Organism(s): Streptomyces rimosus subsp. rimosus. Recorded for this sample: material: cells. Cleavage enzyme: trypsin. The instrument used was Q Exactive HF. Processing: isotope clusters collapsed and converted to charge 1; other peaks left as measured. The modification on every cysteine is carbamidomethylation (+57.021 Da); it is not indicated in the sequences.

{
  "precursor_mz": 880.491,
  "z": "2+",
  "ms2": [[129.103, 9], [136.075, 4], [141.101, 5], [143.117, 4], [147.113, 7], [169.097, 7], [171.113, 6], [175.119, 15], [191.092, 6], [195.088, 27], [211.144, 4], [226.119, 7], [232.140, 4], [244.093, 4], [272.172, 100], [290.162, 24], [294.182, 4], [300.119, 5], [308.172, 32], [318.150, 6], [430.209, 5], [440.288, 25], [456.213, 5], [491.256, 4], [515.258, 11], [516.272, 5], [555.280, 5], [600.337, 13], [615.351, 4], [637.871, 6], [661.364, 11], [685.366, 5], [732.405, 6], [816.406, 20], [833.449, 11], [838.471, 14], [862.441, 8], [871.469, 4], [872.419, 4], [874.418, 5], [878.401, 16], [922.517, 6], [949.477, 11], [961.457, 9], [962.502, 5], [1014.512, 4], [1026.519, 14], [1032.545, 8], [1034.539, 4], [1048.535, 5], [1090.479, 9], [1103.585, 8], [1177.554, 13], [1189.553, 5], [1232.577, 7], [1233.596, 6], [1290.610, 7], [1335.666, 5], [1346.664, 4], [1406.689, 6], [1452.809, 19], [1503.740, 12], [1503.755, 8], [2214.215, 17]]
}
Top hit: HGIPATVFVPETAPPVK (prob. 90%)
Modified residues: none
Calculated monoisotopic mass: 1758.9669 Da
Intensity explained: 26%
Backbone bonds with an ion: 5 of 16
From protein: Phenylserine dehydratase (psdht, A0ABY3ZDT4)
Residues: 93-109
Organism: Streptomyces rimosus
Stretches of unproven order: H1-G2, P4-V9, P10-A13, P14-V16
Fragment ions: 308.172: b3, 195.088: b2, 440.288: y4, 290.162: b3-H2O, 1452.809: y14, 838.471: y8, 129.103: y1-H2O, 147.113: y1, 922.517: b9, 615.351: int PATVFV, 294.182: int PPV